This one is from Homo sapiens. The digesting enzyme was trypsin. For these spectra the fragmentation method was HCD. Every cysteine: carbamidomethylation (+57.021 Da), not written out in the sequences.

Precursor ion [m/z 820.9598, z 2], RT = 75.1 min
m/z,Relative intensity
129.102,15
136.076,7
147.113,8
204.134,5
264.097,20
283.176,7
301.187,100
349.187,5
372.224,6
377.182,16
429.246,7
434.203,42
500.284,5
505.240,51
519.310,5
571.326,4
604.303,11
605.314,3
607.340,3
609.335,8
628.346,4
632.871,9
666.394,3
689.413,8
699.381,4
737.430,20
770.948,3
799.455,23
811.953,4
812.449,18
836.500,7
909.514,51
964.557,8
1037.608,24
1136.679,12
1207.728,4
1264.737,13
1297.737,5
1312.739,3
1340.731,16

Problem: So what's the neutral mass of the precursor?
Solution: 1639.905 Da, obtained as 2 × (m/z − 1.00728).

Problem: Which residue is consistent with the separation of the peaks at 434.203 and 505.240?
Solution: Difference 71.037, in line with alanine (A) (residue mass 71.037).

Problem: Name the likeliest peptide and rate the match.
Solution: [Carbamyl]-GYLGAVKPLAGAAGAPGK, 99%

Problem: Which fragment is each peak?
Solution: y3 = 301.187, y11 = 909.514, b5 = 505.240, b4 = 434.203, y12 = 1037.608, b2 = 264.097, b3 = 377.182, b15 = 1340.731, y1-H2O = 129.102, y15 = 1264.737, y13 = 1136.679, b6 = 604.303, y15++ = 632.871, y16++ = 689.413, y1 = 147.113, imm. Y = 136.076, y3-H2O = 283.176, y5 = 429.246, y4 = 372.224, y12++ = 519.310, y2 = 204.134, y6 = 500.284, a3 = 349.187, y9 = 699.381, precursor-H2O++ = 811.953, y8 = 628.346, y17++ = 770.948, a15 = 1312.739

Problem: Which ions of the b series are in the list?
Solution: b2, b3, b4, b5, b6 and b15.